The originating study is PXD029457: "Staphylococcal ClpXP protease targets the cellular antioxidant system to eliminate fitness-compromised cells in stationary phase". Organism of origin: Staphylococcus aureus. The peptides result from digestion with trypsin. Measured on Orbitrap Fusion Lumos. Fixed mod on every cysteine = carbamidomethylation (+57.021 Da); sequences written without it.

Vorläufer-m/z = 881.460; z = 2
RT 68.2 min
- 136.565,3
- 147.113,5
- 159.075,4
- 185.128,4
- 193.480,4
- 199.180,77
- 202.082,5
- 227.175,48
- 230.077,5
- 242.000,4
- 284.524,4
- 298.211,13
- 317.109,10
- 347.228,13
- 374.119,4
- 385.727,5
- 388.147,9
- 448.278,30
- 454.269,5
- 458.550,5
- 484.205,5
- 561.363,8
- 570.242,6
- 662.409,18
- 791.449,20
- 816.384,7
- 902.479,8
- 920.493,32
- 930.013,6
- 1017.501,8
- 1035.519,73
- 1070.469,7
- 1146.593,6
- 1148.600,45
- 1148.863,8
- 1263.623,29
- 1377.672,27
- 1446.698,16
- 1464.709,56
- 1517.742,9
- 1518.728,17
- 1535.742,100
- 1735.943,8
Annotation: 147.113: y1 +K | 347.228: y3 +SL | 448.278: y4 +T | 561.363: y5 +I | 662.409: y6 +T | 791.449: y7 +E | 920.493: y8 +E | 1035.519: y9 +D | 1148.600: y10 +L | 1263.623: y11 +D | 1377.672: y12 +N | 1464.709: y13 +S | 1535.742: y14 +A | 227.175: b2 +II | 298.211: b3 +A | 902.479: y8-H2O | 1017.501: y9-H2O | 1446.698: y13-H2O | 1517.742: y14-H2O | 1518.728: y14-NH3 | 199.180: a2 | 159.075: AS internal | 185.128: IA internal | 202.082: SN internal | 230.077: ND internal | 317.109: SND internal | 374.119: DEE internal | 388.147: ASND internal
Potential peptides:
#1 IIASNDLDEETITSLK: 99%
Mods: none
Elemental formula: C75H128N18O30
Theoretical neutral mass: 1760.9044 Da
Matched intensity: 89%
Bonds covered: 13 of 15
Precursor neutral mass: 1760.905 Da
Order taken from the database: S14-L15